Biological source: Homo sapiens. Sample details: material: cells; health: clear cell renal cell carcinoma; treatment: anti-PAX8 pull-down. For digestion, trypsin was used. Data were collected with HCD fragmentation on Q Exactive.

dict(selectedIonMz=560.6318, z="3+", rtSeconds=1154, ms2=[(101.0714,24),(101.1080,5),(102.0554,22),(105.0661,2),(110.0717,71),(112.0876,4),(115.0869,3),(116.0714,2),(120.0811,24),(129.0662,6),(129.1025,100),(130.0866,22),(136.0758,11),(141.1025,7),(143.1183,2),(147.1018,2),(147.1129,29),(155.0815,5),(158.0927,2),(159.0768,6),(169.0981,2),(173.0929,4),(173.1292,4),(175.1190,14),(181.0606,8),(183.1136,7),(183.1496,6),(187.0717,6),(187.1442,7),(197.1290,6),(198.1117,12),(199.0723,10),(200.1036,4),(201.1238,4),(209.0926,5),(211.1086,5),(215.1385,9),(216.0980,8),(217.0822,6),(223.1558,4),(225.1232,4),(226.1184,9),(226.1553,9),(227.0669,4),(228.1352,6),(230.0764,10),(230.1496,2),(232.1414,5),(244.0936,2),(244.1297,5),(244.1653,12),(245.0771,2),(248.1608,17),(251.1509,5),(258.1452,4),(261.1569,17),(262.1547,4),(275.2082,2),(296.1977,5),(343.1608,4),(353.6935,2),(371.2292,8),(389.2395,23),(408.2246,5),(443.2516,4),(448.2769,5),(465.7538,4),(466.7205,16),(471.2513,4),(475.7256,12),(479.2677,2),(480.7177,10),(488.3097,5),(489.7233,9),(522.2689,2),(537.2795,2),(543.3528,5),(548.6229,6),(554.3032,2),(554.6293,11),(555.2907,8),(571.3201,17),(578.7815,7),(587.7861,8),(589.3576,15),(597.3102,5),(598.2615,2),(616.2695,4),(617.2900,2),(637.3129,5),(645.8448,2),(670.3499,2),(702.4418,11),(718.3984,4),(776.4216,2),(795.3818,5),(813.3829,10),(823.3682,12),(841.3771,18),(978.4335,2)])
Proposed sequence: EDSQRPGAHLTVK(+114.03)K
Assignment confidence: highly likely
Mods: glutarylation on K13
Elemental formula: C71H118N22O25
Precursor error: +5.8 ppm
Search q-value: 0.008
Peak annotations: 101.0714 immonium Q, 101.1080 immonium K, 102.0554 a1, 110.0717 immonium H, 112.0876 immonium R-NH3, 129.1025 y1-H2O, 130.0866 y1-NH3, 147.1129 y1, 217.0822 a2, 226.1184 int. PGA, 227.0669 b2-H2O, 245.0771 b2, 371.2292 y2-H2O, 389.2395 y2, 443.2516 int. TVK(+114.03), 480.7177 b9-H2O++, 488.3097 y3, 489.7233 b9++, 554.6293 precursor-H2O+++, 587.7861 b11-H2O++, 589.3576 y4, 598.2615 b5-H2O, 616.2695 b5, 637.3129 b12-H2O++, 702.4418 y5, 718.3984 y12++, 813.3829 a8, 823.3682 b8-H2O, 841.3771 b8, 978.4335 b9